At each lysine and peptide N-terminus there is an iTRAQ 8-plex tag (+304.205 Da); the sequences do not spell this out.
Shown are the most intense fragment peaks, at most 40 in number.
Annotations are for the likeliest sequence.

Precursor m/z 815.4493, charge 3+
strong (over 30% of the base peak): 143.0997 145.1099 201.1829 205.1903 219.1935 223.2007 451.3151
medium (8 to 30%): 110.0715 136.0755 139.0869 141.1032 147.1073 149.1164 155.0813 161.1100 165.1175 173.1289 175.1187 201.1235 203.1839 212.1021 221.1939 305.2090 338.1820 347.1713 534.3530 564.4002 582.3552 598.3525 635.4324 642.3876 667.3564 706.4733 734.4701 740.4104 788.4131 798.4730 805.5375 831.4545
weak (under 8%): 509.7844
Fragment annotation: {"451.3151": "y1 +K", "598.3525": "y2 +M[Oxidation]", "798.4730": "y4 +SL", "509.7844": "b6 2+", "667.3564": "b9 2+ +VES", "788.4131": "b11 2+ +IE", "534.3530": "y2-CH4SO", "734.4701": "y4-CH4SO", "305.2090": "whole tag"}
ID: TIRPMDVESIEASLM[Oxidation]K
How sure: 0.90
Calculated monoisotopic mass: 2443.3276 Da
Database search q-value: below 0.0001
Observed mass: 2443.326 Da
Order not shown by the fragments: T1-D6, V7-S9, I10-E11, S13-L14

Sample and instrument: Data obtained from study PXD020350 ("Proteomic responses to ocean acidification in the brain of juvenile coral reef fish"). Sampled organism(s): Acanthochromis polyacanthus. The sample: material: whole brain; time: juvenile, 5 weeks old; extract: protein, tryptic peptides, SCX fractionated; mixed channels: control and elevated CO2 (short-term, long-term, inter-generational) for sensitive and tolerant parental phenotypes. Digested with trypsin. Measurements were performed with Q Exactive HF as the instrument.